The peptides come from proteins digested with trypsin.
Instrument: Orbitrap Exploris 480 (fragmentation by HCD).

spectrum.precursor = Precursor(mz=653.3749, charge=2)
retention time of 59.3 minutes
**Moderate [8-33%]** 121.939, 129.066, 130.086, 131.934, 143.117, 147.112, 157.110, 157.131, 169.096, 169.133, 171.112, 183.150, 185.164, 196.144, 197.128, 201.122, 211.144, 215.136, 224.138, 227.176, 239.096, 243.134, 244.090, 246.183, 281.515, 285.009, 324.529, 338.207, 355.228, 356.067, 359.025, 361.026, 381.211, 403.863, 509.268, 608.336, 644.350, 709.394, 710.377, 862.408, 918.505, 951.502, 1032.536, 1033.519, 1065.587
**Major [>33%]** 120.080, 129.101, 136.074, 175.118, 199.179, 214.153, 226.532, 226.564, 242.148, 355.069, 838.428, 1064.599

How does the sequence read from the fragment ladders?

For precursor m/z 653.3749 and charge 2+: neutral mass 1304.735 Da.

y series, reading in from the C-terminus, initial value water plus a proton (19.018):
y1 147.112: +128.094 = K
y3 381.211: +234.099 = maybe A + Y, or F + S, or H + P; order not shown
y4 509.268: +128.057 = Q
y5 608.336: +99.068 = V
y6 709.394: +101.058 = T
y7 838.428: +129.034 = E
y8 951.502: +113.074 = L/I
y9 1064.599: +113.097 = L/I
Interval from the last y ion to the full peptide (MH+): 241.14 = maybe L/I + Q; order not shown

Start at 1.007 (a proton) and follow the b series from the N-terminus:
b2 242.148: +241.141 = maybe L/I + Q; order not shown
b3 355.228: +113.080 = L/I

The steps fix <241.141>LLETVQ<234.099>K, where a mass stands for residues that they leave open. L = Leu or Ile.

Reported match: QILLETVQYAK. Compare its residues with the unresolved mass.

QI weighs 241.143, for the gap of 241.141.
YA weighs 234.100, for the gap of 234.099.
Its calculated mass is 1304.734 Da, and the precursor gives 1304.735.

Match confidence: almost certain
Fragment matches: 147.112: y(1)+, 381.211: y(3)+, 509.268: y(4)+, 608.336: y(5)+, 709.394: y(6)+, 838.428: y(7)+, 951.502: y(8)+, 1064.599: y(9)+, 242.148: b(2)+, 355.228: b(3)+, 129.101: y(1)-H2O+, 130.086: y(1)-NH3+, 201.122: y(2)-NH3+, 224.138: b(2)-H2O+, 338.207: b(3)-NH3+, 214.153: a(2)+, 136.074: immonium Y